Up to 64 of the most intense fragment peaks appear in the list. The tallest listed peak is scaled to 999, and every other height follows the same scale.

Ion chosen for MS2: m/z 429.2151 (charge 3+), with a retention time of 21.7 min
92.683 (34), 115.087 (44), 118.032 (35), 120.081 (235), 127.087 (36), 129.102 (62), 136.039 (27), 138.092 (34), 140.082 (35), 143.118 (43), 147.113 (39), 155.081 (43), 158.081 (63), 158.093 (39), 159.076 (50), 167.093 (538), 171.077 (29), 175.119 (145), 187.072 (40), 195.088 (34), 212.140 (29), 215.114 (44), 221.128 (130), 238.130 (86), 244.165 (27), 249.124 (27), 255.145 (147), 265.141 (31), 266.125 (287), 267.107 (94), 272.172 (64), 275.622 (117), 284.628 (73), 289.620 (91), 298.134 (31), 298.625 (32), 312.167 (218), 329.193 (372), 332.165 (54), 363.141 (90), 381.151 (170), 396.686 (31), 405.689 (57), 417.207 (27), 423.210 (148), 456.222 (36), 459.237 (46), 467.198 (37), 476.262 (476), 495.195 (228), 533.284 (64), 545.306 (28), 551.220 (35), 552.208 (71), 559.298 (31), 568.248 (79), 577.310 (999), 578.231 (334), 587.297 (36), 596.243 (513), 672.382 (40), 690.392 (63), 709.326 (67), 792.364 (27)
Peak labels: 175.119 y1, 272.172 y2, 329.193 y3, 476.262 y4, 577.310 y5, 690.392 y6, 195.088 b1, 266.125 b2, 381.151 b3, 495.195 b4, 596.243 b5, 298.625 b5++, 709.326 b6, 405.689 b7++, 158.093 y1-NH3, 255.145 y2-NH3, 312.167 y3-NH3, 459.237 y4-NH3, 559.298 y5-H2O, 672.382 y6-H2O, 363.141 b3-H2O, 578.231 b5-H2O, 289.620 b5-H2O++, 792.364 b7-H2O, 396.686 b7-H2O++, 167.093 a1, 238.130 a2, 467.198 a4, 568.248 a5, 423.210 precursor-H2O+++, 127.087 internal-GP-CO, 155.081 internal-GP, 159.076 internal-AD-CO, 187.072 internal-AD, 221.128 internal-TF-CO, 249.124 internal-TF, 120.081 imm. F
Best hit: [Carbamidomethyl]-HADNTLTFGPR
Assignment confidence: 50%
Other contenders: H[Carbamidomethyl]ADNTLTFGPR [40%]
Localization is not certain.
Observed mass: 1284.623 Da

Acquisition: The sample: method: data-dependent acquisition. The peptides come from proteins digested with trypsin. How were the ions fragmented? By HCD.